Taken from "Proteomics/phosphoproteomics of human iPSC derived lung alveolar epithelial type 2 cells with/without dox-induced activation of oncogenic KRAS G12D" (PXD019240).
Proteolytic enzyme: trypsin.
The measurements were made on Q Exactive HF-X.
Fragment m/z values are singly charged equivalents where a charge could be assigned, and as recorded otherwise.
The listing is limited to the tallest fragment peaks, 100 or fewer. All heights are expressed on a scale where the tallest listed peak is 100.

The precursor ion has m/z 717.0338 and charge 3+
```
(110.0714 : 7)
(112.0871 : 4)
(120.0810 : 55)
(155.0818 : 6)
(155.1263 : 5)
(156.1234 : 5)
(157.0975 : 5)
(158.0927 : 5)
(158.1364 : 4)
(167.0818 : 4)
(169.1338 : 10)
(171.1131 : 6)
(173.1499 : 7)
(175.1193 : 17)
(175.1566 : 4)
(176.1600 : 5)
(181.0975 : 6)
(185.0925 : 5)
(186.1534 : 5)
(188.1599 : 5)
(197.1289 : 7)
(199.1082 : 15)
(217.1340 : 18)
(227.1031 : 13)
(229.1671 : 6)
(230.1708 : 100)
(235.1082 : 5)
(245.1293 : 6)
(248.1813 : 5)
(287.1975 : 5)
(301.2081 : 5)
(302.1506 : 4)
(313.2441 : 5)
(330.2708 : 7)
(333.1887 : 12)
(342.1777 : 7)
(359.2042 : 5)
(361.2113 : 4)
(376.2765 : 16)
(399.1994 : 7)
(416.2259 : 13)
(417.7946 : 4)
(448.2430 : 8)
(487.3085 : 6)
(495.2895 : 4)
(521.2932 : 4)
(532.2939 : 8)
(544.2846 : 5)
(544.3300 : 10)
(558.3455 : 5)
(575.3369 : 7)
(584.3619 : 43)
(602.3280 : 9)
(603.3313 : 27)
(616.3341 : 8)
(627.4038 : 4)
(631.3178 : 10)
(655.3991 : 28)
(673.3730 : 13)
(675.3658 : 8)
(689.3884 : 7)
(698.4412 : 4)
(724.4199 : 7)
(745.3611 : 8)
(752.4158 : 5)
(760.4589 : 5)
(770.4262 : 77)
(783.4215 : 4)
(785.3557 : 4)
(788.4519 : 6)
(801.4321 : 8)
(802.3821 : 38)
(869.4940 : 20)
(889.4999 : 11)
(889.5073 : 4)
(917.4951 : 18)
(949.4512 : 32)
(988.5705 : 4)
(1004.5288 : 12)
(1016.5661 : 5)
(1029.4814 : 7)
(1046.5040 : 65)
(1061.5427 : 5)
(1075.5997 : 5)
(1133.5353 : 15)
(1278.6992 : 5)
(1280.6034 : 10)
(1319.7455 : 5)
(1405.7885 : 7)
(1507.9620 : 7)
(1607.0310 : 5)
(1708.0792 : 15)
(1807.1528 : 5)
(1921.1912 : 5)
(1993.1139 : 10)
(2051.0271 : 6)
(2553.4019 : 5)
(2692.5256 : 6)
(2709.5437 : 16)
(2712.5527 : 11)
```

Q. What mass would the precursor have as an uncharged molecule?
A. The neutral mass is 2148.080 Da, from (m/z − 1.00728) × 3.

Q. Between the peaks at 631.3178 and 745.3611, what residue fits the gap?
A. Measured gap 114.0433 versus residue mass 114.0429: a match to asparagine (N).

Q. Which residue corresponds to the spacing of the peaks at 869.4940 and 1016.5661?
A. The observed gap, 147.0721, agrees with the residue mass of phenylalanine (F), 147.0684.

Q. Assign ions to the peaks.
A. 112.0871 is imm. R-NH3; 120.0810 is imm. F; 158.0927 is y1-NH3; 169.1338 is a2; 175.1193 is y1; 197.1289 is b2; 230.1708 is cleaved tag; 302.1506 is internal PFG; 342.1777 is y3-NH3; 359.2042 is y3; 399.1994 is y4-NH3; 416.2259 is y4; 544.2846 is y5; 544.3300 is internal K[TMT6plex]AD; 558.3455 is internal EK[TMT6plex]A; 584.3619 is internal PEK[TMT6plex]; 631.3178 is y6; 655.3991 is internal PEK[TMT6plex]A; 673.3730 is internal EK[TMT6plex]AD; 745.3611 is y7; 770.4262 is internal PEK[TMT6plex]AD; 785.3557 is y8-NH3; 802.3821 is y8; 869.4940 is b6; 917.4951 is internal PEK[TMT6plex]ADF; 949.4512 is y9; 988.5705 is a7; 1016.5661 is b7; 1029.4814 is y10-NH3; 1046.5040 is y10; 1133.5353 is y11; 1280.6034 is y12

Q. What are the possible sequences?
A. VPEK[TMT6plex]ADFSPFGNSQGPSR (0.99)